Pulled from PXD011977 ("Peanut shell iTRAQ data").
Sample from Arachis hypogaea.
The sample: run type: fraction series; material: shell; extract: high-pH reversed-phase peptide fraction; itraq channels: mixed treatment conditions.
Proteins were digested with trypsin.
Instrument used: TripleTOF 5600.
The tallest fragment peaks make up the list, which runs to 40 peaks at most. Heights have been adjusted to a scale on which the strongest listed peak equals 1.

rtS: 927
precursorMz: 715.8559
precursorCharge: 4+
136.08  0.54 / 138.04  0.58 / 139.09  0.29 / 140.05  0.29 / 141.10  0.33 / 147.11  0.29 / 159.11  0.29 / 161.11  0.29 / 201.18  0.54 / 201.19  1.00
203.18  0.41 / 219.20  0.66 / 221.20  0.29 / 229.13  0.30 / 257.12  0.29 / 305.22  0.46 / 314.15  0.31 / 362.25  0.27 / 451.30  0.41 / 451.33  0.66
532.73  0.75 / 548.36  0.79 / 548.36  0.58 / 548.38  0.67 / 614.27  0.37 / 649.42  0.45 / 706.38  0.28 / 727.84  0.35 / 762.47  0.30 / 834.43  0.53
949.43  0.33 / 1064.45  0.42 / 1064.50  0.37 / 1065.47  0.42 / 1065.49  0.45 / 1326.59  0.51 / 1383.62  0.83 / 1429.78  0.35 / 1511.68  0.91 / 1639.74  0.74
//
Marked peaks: 451.33 [y1] | 548.36 [y2] | 649.42 [y3] | 834.43 [b4] | 1064.50 [b6] | 614.27 [b7^2] | 1326.59 [b8] | 1383.62 [b9] | 727.84 [b10^2] | 1511.68 [b11] | 1639.74 [b13] | 257.12 [internal GAGA] | 136.08 [Y immonium] | 1065.49 [b6 M+1]
Sequence: (itraq8)-REEDDDYVGAGAGASSDVLTPK(itraq8) (confident, 99%)
Modifications: an iTRAQ 8-plex tag on the N-terminus and an iTRAQ 8-plex tag on K22
Molecular formula: C107[13C]14H194N32[15N]2O45
Calculated mass: 2859.4348 Da
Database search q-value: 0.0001
Source protein: Hydroxyproline-rich glycoprotein family protein (Ahy_A01g004877, A0A445EXD7)
Residues: 144-165
Species: Arachis hypogaea
Order not shown by the fragments: R1-D4, A12-G13, A14-L19